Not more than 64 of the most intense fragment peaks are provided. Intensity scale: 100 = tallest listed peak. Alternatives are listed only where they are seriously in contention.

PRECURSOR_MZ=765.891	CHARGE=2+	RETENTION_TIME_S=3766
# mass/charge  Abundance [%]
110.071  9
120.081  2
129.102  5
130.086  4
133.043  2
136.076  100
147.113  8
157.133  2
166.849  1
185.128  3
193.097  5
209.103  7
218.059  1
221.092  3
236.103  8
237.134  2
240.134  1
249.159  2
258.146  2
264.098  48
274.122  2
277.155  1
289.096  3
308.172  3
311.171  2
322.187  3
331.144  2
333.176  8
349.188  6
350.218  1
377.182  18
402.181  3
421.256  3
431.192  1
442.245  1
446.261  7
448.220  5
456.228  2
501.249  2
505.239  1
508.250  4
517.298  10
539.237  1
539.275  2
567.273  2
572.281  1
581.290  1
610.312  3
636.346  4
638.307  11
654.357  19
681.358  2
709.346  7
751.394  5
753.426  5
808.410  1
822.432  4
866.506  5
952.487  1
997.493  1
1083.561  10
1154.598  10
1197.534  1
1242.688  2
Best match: [Carbamyl]-GYLAGC[Carbamidomethyl]LVHALGEK
Conf.: high
Chemical formula: C67H107N19O20S; Calculated mass: 1529.7660 Da; Protein: Deoxynucleoside triphosphate triphosphohydrolase SAMHD1 (SAMHD1, Q9Y3Z3); Residues: 172-185; Taxon: Homo sapiens; Precursor neutral mass: 1529.767 Da; Residues whose order the peaks leave open: G1-Y2, G12-E13
Assignments: 110.071 immonium H | 129.102 y1-H2O | 130.086 y1-NH3 | 133.043 immonium C(cam) | 136.076 immonium Y | 147.113 y1 | 157.133 LA-CO internal | 185.128 LA internal | 209.103 HA internal | 218.059 GC[Carbamidomethyl] internal | 236.103 a2 | 237.134 VH internal | 249.159 YL-CO internal | 258.146 y2-H2O | 264.098 b2 | 274.122 C[Carbamidomethyl]L internal | 277.155 YL internal | 289.096 AGC[Carbamidomethyl] internal | 308.172 VHA internal | 322.187 HAL internal | 331.144 GC[Carbamidomethyl]L internal | 333.176 y3 | 349.188 a3 | 350.218 LVH internal | 377.182 b3 | 402.181 LAGC[Carbamidomethyl] internal | 421.256 LVHA internal | 446.261 y4 | 448.220 b4 | 505.239 b5 | 517.298 y5 | 636.346 y6-H2O | 654.357 y6 | 753.426 y7 | 866.506 y8 | 1083.561 y10 | 1154.598 y11

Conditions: Organism of origin: Homo sapiens. Experimental condition: clinical group: histologically normal; time: adult; material: monocytes; extract: basic reversed-phase peptide fractionation; method: basic reversed-phase fractionation, LTQ Orbitrap Velos; fraction: 17. The data were collected using HCD fragmentation.